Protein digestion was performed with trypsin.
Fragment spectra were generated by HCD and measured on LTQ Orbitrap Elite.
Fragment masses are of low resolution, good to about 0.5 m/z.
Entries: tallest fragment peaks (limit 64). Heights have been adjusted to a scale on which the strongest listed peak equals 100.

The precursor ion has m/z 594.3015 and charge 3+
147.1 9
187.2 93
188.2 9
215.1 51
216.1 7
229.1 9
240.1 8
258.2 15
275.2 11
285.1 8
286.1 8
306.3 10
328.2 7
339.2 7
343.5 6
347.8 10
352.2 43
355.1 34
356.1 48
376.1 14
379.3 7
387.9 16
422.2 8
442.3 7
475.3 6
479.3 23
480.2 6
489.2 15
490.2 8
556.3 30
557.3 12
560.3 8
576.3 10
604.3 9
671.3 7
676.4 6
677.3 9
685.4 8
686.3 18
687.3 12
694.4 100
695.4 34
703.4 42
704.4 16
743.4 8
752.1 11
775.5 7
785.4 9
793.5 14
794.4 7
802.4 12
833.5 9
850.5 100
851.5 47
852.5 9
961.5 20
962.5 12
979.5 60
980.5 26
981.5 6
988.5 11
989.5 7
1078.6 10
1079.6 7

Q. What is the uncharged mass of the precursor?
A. Neutral mass = 3 × (m/z − 1.00728) = 1779.883 Da.

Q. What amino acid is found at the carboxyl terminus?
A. The residue is lysine (K).

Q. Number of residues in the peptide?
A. Peptide length = 16 residues.

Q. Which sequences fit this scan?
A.
#1 TLINNM(ox)VEGVTNGFQK: 0.99

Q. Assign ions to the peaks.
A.
147.1 → y1
187.2 → a2
215.1 → b2
240.1 → y4++
258.2 → y2-NH3
275.2 → y2
328.2 → b3
347.8 → y6++
352.2 → b6++
422.2 → y3
442.3 → b4
479.3 → y4
480.2 → y4 isotope
556.3 → b5
557.3 → b5 isotope
576.3 → y5-NH3
604.3 → y11-H2O++
671.3 → b13-H2O++
676.4 → y6-H2O
677.3 → y6-NH3
685.4 → b6-H2O
686.3 → b6-NH3
694.4 → y6
695.4 → y6 isotope
703.4 → b6
704.4 → b6 isotope
785.4 → b7-NH3
793.5 → y7
794.4 → y7 isotope
802.4 → b7
850.5 → y8
851.5 → y8 isotope
961.5 → y9-H2O
962.5 → y9-H2O isotope
979.5 → y9
980.5 → y9 isotope
988.5 → b9
989.5 → b9 isotope
1078.6 → y10
1079.6 → y10 isotope

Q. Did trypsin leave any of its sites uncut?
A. The peptide contains none.